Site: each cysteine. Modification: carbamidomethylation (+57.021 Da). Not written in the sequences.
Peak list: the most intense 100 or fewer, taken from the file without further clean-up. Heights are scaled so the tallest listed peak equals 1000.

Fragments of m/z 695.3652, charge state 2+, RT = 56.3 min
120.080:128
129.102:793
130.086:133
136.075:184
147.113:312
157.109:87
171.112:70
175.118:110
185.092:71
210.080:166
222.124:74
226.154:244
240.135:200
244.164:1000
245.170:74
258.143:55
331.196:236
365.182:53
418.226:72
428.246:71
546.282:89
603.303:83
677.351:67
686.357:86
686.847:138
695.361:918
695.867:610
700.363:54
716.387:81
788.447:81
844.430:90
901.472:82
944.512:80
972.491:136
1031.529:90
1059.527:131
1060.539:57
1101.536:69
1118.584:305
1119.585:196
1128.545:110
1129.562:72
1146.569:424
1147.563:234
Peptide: RPWYIQGASSPK
Chance of being right: 0.99
Mods: none; Molecular formula: C64H96N18O17; Mass error: -3.0 ppm; Intensity explained: 84%; Bonds covered: 8 of 11; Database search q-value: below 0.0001; Source protein: Voltage-dependent calcium channel subunit alpha-2/delta-2 (Cacna2d2, Q8CFG6); Species: Rattus norvegicus
Labelled peaks: 129.102 = y(1)-H2O; 130.086 = y(1)-NH3; 136.075 = Imm-Y; 147.113 = y(1); 185.092 = int(SP); 226.154 = y(2)-H2O; 244.164 = y(2); 245.170 = y(2) iso1; 331.196 = y(3); 418.226 = y(4); 546.282 = y(6); 603.303 = b(4); 686.357 = prec-H2O++; 686.847 = prec-NH3++; 695.361 = prec++; 695.867 = prec++ iso1; 716.387 = b(5); 844.430 = b(6); 901.472 = b(7); 944.512 = a(8); 972.491 = b(8); 1059.527 = b(9); 1060.539 = b(9) iso1; 1118.584 = y(10)-H2O; 1119.585 = y(10)-H2O iso1; 1128.545 = b(10)-H2O; 1129.562 = b(10)-NH3; 1146.569 = b(10); 1147.563 = b(10) iso1

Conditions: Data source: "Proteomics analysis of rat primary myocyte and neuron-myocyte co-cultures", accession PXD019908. Source species: Rattus norvegicus. Proteolysis: trypsin. Spectra were acquired on Q Exactive.